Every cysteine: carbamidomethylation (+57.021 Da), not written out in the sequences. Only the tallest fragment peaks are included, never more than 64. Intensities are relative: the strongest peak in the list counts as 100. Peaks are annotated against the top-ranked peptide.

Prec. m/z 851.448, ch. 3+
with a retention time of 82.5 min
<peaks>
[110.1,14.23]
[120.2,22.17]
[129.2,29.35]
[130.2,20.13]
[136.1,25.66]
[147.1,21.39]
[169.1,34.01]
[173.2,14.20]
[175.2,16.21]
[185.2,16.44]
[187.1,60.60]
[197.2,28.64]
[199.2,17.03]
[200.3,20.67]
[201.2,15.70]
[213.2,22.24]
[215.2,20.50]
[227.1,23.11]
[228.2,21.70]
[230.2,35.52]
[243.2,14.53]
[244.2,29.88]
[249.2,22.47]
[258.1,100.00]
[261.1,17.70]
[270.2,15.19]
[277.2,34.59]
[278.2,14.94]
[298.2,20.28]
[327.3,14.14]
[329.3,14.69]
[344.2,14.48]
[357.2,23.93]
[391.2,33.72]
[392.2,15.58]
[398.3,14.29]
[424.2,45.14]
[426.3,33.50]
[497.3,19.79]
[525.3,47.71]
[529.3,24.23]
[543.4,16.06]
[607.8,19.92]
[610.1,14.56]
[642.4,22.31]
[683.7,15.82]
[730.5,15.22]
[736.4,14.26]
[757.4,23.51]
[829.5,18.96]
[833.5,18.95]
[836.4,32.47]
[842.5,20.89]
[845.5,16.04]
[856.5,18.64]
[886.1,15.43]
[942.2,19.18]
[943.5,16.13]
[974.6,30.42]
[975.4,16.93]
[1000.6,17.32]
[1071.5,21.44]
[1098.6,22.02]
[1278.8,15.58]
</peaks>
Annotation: y1 147.1 | y2 244.2 | y3++ 187.1 | y6 642.4 | y7 757.4 | y8 856.5 | y14++ 836.4 | y15++ 886.1 | y17++ 1000.6 | y19++ 1098.6 | b2 258.1 | b3 357.2 | b5++ 277.2 | y2-NH3 227.1 | a2 230.2 | a3 329.3 | a4 426.3 | a5 or y13+++ 525.3 | precursor-H2O+++ 845.5
First choice: AWVPVTQVPNCW[Dioxidation]LLVDGVNKPK (prob. 85%)
Mods: dioxidation on W12
Elemental formula: C117H182N30O32S
Explained intensity: 40%
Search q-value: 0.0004

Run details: The analysed material came from Salmonella phage SPN3US. The sample: material: cells; medium: M9CA medium with glucose. The enzyme used for digestion was trypsin. Mass spectrometer used: Orbitrap Fusion Lumos. Fragment tolerance: 0.5 m/z.